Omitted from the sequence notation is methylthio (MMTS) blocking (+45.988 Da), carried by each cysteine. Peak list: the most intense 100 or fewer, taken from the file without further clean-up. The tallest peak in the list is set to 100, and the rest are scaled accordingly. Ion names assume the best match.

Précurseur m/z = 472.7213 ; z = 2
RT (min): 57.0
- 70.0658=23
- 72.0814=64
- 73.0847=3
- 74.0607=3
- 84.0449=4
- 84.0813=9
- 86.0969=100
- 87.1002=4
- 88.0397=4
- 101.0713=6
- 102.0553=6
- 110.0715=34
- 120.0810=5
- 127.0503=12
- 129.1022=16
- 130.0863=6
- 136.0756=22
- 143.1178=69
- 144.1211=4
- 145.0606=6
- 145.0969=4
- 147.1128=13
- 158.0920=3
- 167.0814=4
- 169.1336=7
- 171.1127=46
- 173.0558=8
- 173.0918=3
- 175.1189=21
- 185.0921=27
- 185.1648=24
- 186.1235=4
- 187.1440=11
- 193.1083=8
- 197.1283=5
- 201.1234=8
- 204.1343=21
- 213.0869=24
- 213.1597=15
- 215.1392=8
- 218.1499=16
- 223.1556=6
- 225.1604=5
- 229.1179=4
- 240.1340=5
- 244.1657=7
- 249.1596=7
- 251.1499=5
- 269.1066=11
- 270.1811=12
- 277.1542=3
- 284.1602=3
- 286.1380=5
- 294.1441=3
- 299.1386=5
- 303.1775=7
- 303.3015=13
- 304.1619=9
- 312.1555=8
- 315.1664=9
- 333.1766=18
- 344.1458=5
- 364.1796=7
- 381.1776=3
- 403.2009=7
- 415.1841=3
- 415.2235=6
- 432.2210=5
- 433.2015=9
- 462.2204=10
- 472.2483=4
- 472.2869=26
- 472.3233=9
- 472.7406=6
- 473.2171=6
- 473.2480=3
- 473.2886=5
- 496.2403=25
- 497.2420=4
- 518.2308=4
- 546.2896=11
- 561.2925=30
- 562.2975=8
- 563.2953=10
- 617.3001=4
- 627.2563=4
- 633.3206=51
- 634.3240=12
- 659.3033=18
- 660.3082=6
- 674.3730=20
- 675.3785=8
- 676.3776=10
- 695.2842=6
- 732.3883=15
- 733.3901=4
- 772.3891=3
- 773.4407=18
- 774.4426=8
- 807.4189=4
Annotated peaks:
- y1, 147.1128
- y2, 204.1343
- y3, 333.1766
- y4, 496.2403
- y5, 659.3033
- y6, 772.3891
- b2, 173.0558
- b3, 286.1380
- y1-H2O, 129.1022
- y1-NH3, 130.0863
- y2-H2O, 186.1235
- y3-H2O, 315.1664
- a2, 145.0606
- imm(E-H2O), 84.0449
- imm(K-NH3), 84.0813
- imm(L/I), 86.0969
- imm(D), 88.0397
- imm(E), 102.0553
- imm(Y), 136.0756
- imm(L/I) isotope, 87.1002
- y4 isotope, 497.2420
- y5 isotope, 660.3082
What it could be:
  GDLYYEGK: 98%
Modified residues: none
Explained intensity: 25%
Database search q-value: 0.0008
Protein: Splicing factor 3B subunit 2 (Sf3b2, Q3UJB0)
Residues: 571-578
Measured neutral mass: 943.428 Da
Cleavage: one end was not made by the enzyme

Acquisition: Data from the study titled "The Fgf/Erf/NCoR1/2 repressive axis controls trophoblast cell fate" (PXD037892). Sample species: Mus musculus. The sample: strain: TSGFP trophoblast stem cell line; material: trophoblast stem cells; genotype: Tbl1x-3xFlag overexpression; treatment: PD0325901; dose: 3 µM; extract: anti-FLAG co-immunoprecipitation of nuclear extract, on-bead digest; method: Q Exactive HF. The digest was prepared with trypsin. Fragmentation = HCD.